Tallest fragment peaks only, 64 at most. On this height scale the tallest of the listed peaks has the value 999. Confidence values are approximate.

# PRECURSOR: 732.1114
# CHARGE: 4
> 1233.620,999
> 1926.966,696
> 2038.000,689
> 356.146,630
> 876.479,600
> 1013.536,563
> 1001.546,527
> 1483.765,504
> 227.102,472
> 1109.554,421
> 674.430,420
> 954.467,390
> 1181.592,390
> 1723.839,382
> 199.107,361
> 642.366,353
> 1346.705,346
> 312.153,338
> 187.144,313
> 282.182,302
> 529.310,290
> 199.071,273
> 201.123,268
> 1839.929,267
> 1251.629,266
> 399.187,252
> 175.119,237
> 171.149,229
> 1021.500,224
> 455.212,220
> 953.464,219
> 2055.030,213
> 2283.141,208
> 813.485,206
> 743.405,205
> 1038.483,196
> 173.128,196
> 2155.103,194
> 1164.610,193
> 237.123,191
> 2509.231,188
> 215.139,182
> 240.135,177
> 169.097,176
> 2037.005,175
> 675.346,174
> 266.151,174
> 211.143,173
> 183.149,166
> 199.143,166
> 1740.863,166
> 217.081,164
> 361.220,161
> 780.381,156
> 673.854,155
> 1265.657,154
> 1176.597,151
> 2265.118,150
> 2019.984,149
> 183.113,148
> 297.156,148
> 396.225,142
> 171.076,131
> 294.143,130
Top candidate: ESLSPEEVQSVQEHLGYHSDSLLSVR
Chance of being right: 99%
Chemical formula: C125H197N35O46 | Precursor mass error: +0.4 ppm | Explained intensity: 56% | Measured neutral mass: 2924.416 Da | Order not fixed by the main ion series: E1-S2, L3-S4, P5-E6, E7-V8, Q12-E13, S19-L23, S24-V25
Peak annotations:
m/z 175.12: y1
m/z 361.22: y3
m/z 876.48: y8
m/z 1013.54: y9
m/z 1176.60: y10
m/z 1233.62: y11
m/z 1346.71: y12
m/z 673.85: y12^2+
m/z 1483.77: y13
m/z 1740.86: y15
m/z 1839.93: y16
m/z 1926.97: y17
m/z 2055.03: y18
m/z 2283.14: y20
m/z 2509.23: y22
m/z 217.08: b2
m/z 1723.84: y15-NH3
m/z 2037.01: y18-H2O
m/z 2038.00: y18-NH3
m/z 2265.12: y20-H2O
m/z 199.07: b2-H2O
m/z 312.15: b3-H2O
m/z 399.19: b4-H2O
m/z 173.13: int(SL-CO)
m/z 183.11: int(SL-H2O)
m/z 199.11: int(PE-CO)
m/z 201.12: int(SL)
m/z 227.10: int(PE)
m/z 356.15: int(PEE)
m/z 455.21: int(PEEV)

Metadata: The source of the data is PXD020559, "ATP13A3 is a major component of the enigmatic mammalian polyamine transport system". Sample: Cricetulus griseus. Recorded for this sample: strain: CHO cells; material: cells; extract: membrane fraction. Enzyme used for proteolysis: trypsin. Acquisition instrument: Q Exactive HF. Charge deconvolution was applied to those fragments whose charge was readable.